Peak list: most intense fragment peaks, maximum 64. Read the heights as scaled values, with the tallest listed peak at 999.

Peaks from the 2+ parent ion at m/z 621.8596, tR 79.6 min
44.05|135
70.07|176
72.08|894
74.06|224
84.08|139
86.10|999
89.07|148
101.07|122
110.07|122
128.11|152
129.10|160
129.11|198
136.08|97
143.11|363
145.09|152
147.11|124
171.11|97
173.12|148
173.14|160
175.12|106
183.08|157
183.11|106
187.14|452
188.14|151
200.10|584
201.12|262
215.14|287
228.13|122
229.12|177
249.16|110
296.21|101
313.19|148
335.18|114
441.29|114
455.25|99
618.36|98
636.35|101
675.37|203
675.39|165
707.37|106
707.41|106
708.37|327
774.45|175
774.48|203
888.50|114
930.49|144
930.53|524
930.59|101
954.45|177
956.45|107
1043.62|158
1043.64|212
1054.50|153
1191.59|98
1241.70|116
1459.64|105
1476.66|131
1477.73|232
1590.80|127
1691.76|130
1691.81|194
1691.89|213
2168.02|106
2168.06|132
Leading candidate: AQIGVVGLAVMGK, probability 99%
Calculated monoisotopic mass: 1241.7166 Da
Error: -9.6 ppm
Backbone bonds with an ion: 7 of 12
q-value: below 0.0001
Taxon: Limosilactobacillus reuteri
Precursor neutral mass: 1241.705 Da
Order not fixed by the main ion series: A1-Q2, G4-V5, L8-V10, M11-G12
Annotated peaks: 86.10 immonium L/I | 72.08 immonium V | 200.10 b2 | 930.53 y10 | 129.11 y1-H2O | 774.45 y8 | 675.39 y7 | 1043.62 y11 | 183.08 b2-NH3 | 313.19 b3 | 84.08 immonium K-NH3 | 147.11 y1 | 101.07 immonium Q | 335.18 y3 | 618.36 y6

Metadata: Sample conditions: organism: Lactobacillus reuteri; strain: ATCC 23272; material: cell pellet; time: 60 h growth; medium: MRS broth, anaerobic. Proteins were subjected to digestion with trypsin. Spectra from TripleTOF 5600.